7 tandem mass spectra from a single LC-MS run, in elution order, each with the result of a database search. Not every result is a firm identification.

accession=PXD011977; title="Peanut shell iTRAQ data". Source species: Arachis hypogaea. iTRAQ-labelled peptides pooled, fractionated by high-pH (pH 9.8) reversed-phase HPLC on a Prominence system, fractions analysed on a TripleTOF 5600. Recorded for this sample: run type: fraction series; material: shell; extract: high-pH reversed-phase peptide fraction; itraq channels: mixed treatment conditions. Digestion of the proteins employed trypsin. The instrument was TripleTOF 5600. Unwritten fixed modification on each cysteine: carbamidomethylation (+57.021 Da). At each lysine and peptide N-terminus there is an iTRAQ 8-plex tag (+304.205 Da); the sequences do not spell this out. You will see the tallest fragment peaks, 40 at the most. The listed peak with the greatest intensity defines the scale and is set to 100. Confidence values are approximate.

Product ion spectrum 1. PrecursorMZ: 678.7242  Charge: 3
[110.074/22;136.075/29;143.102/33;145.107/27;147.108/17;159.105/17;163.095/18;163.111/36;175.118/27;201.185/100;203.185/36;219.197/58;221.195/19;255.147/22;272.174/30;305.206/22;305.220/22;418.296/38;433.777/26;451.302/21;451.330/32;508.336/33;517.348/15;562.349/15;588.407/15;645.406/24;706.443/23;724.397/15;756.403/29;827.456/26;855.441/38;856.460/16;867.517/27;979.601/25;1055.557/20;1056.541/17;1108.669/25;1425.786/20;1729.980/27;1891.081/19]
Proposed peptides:
  EKIEVAGENALPR: 0.99
Formula: C75[13C]14H152N24[15N]2O27
Peaks accounted for:
y1: 175.118
y2: 272.174
y7: 756.403
y10: 1055.557
b2^2: 433.777
b4: 1108.669
y2-17: 255.147

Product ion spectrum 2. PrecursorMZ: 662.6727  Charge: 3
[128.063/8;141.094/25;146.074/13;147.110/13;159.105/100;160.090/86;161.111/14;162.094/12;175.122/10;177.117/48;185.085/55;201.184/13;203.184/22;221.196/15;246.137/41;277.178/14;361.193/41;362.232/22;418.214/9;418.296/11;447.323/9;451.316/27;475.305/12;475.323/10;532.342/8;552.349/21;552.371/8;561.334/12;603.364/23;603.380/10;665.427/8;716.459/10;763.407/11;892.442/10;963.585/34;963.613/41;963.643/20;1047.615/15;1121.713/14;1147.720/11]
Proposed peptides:
  LNTSSSSLESDSSLVR: 0.90
Formula: C74[13C]7H140N23[15N]O33
Protein match: GS catalytic domain-containing protein (Ahy_A02g005534, A0A445E722)
Protein positions: 386-401
Taxon: Arachis hypogaea
Peaks accounted for:
y1: 175.122
y5: 561.334
y7: 763.407
y8: 892.442
b1: 418.296
b2: 532.342

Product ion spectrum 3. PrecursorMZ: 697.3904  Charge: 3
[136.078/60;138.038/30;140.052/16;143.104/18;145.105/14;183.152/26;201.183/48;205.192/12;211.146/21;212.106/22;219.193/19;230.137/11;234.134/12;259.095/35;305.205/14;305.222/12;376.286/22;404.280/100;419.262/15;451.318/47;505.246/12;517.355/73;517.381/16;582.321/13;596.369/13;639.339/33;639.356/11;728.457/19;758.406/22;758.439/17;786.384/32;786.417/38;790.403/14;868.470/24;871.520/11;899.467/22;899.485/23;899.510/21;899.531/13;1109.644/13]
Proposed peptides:
  NYGFLPLIGDGSTK: 0.99
Formula: C82[13C]14H152N22[15N]2O27
Protein match: NAD-dependent epimerase/dehydratase domain-containing protein (Ahy_B02g058827, A0A445AFH3)
Protein positions: 234-247
Taxon: Arachis hypogaea
Peaks accounted for:
y1: 451.318
y6: 868.470
b1: 419.262
b2: 582.321
b3: 639.339
b4: 786.417
b5: 899.485
b7: 1109.644
imm(Y): 136.078

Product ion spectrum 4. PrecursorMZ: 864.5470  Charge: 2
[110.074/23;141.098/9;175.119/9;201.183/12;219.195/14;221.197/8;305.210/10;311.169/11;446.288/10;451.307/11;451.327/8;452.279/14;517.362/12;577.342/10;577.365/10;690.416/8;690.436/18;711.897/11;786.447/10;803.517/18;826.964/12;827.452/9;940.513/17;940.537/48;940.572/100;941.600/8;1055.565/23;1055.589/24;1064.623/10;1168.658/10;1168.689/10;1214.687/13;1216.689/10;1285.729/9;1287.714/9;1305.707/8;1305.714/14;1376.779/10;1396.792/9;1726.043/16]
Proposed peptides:
  FVIDIGNTLK: 0.90
Formula: C66[13C]14H134N18[15N]2O21
Peaks accounted for:
y1: 451.327
y7: 1064.623
b1: 452.279
tag ion: 305.210

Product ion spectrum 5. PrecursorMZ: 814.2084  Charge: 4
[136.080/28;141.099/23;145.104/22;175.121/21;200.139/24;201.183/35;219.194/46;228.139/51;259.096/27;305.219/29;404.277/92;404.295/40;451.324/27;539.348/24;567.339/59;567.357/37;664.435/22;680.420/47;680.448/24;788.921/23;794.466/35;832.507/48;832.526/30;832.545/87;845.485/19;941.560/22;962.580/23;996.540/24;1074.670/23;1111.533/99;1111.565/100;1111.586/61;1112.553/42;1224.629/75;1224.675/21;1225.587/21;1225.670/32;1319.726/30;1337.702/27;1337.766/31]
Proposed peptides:
  VYLNSDDLLLNLQEMNLEPAGKR: 0.99
Formula: C129[13C]14H237N37[15N]2O44S
Peaks accounted for:
y1: 175.121
y3: 664.435
y5: 832.526
y7: 1074.670
y9: 1319.726
y11^2: 788.921
b1: 404.277
b2: 567.339
b3: 680.420
b4: 794.466
b6: 996.540
b7: 1111.565
b8: 1224.629
b9: 1337.702
a2: 539.348

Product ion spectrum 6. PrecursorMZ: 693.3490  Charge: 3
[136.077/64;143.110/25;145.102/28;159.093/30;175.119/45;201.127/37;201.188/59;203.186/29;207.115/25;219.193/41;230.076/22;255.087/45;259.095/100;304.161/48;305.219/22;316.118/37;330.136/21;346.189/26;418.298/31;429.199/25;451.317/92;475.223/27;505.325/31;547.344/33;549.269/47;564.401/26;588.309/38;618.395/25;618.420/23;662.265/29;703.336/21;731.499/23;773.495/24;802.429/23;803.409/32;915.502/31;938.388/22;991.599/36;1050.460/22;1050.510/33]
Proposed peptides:
  EDATVDDLIDVIEGNR: 0.90
Formula: C80[13C]7H144N23[15N]O34
Peaks accounted for:
y1: 175.119
y3: 346.189
y4: 475.223
y5: 588.309
y8: 915.502
b7: 1050.510
b5-18: 802.429

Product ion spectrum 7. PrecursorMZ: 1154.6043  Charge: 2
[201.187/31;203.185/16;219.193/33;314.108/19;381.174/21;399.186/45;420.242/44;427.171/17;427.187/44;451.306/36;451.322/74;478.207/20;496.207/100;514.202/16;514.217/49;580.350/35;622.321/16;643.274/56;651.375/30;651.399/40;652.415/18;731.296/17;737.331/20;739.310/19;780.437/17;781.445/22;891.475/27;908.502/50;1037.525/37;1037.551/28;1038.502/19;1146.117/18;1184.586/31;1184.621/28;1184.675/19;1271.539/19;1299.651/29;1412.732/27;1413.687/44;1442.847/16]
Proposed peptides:
  DMADESSIAVAVNNLVSLR: 0.60
Peaks accounted for:
y14: 1442.847
b1: 420.242
b3: 622.321
b4: 737.331
precursor-17^2: 1146.117